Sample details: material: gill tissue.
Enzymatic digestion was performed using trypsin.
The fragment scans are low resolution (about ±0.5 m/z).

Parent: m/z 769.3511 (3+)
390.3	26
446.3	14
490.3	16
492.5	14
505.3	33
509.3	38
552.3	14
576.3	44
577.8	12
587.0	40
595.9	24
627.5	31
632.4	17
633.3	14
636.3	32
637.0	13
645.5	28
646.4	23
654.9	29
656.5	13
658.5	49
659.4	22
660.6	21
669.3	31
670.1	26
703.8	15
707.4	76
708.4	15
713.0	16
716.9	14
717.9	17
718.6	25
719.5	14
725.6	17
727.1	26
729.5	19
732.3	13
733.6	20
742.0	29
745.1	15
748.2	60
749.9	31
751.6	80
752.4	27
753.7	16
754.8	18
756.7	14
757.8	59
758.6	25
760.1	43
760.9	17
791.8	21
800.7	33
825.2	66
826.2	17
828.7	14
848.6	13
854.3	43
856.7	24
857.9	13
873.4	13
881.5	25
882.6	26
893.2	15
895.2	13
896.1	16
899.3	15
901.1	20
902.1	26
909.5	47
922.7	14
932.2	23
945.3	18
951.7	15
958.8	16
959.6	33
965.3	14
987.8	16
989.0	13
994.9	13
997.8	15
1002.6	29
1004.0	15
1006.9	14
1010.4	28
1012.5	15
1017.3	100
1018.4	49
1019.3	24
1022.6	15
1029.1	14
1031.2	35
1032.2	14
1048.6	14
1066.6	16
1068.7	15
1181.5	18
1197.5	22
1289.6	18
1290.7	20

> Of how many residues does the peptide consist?
The peptide has 21 residues.

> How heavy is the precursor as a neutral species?
Result 2305.031 Da; calc: (m/z − 1.00728) × 3.

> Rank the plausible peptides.
GETEKLPSFNSVYM(ox)MADSGAR
Reliability: 98%
Other possibilities: n/a

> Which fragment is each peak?
y4+ (390.3) | y5+ (505.3) | y9++ (509.3) | b10++ (552.3) | y6+ (576.3) | b11-H2O++ (587.0) | b11++ (595.9) | b12++ (645.5) | b6+ (658.5) | y7+ (707.4) | y7+ M+1 (708.4) | b13++ (727.1) | b14++ (800.7) | y15++ (825.2) | y8+ (854.3) | y16++ (881.5) | b18++ (1002.6) | y9+ (1017.3) | y9+ M+1 (1018.4) | b19++ (1031.2) | b20++ (1066.6) | b12+ (1289.6)

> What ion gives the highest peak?
m/z 1017.3 is labelled y9+, which refers to the last 9 residues (YMMADSGAR), charge 1+.

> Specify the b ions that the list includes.
b6, b10, b11, b12, b13, b14, b18, b19 and b20.

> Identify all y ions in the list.
y4, y5, y6, y7, y8, y9, y15 and y16.